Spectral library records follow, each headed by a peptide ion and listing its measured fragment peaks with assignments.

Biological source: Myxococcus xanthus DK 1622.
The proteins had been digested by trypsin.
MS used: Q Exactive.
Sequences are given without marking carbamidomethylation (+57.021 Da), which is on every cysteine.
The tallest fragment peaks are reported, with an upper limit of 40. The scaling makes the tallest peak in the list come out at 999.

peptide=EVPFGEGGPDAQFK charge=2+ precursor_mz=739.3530
110.072 Th / 220
116.071 Th / 246
120.081 Th / 571 F immonium
129.102 Th / 397 y1-18
136.076 Th / 190
147.113 Th / 308 y1
169.134 Th / 133 int VP-28
171.113 Th / 133
175.119 Th / 276
183.113 Th / 137
185.165 Th / 127
186.087 Th / 204
197.129 Th / 120 int VP
199.180 Th / 284
201.124 Th / 638 a2
217.134 Th / 999 int PF-28
229.118 Th / 214 b2
245.128 Th / 560 int PF
289.163 Th / 304
294.181 Th / 201 y2
302.150 Th / 184 int PFG
403.197 Th / 115
431.192 Th / 184 int PFGE
491.221 Th / 139
493.280 Th / 219 y4
562.255 Th / 210
625.296 Th / 786 y12(2+)
661.321 Th / 142
705.353 Th / 191 y6
762.377 Th / 170 y7
819.398 Th / 612 y8
830.467 Th / 164
901.497 Th / 121
948.438 Th / 155 y9
1005.465 Th / 858 y10
1094.592 Th / 139
1110.521 Th / 119
1152.524 Th / 401 y11
1249.594 Th / 224 y12
1250.580 Th / 124
Conf.: 99%

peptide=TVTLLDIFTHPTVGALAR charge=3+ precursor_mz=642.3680
173.129 Th / 999 a2
175.119 Th / 68 y1
187.144 Th / 269 int TL-28
201.123 Th / 339 b2
215.139 Th / 185 int TL
229.116 Th / 34 int LD
232.140 Th / 66
239.114 Th / 50 int TH
240.135 Th / 35
284.160 Th / 126 b3-18
302.171 Th / 119 b3
342.202 Th / 66 int LLD
369.250 Th / 38
386.182 Th / 30 int FTH
392.738 Th / 36 y8(2+)
397.244 Th / 63 b4-18
405.710 Th / 31
443.250 Th / 108 int TLLD
452.260 Th / 32 y9-18(2+)
461.268 Th / 70 y9(2+)
487.298 Th / 49 y5
511.789 Th / 37 y10(2+)
585.320 Th / 85 y11(2+)
590.320 Th / 30
638.286 Th / 45
687.410 Th / 42 y7
699.380 Th / 152 y13(2+)
713.394 Th / 45
755.922 Th / 199 y14(2+)
775.346 Th / 41
784.467 Th / 706 y8
812.465 Th / 49 y15(2+)
862.987 Th / 178 y16(2+)
921.526 Th / 174 y9
923.509 Th / 32
961.425 Th / 39
1022.574 Th / 140 y10
1092.467 Th / 28
1169.642 Th / 140 y11
1397.761 Th / 42 y13
Conf.: 99%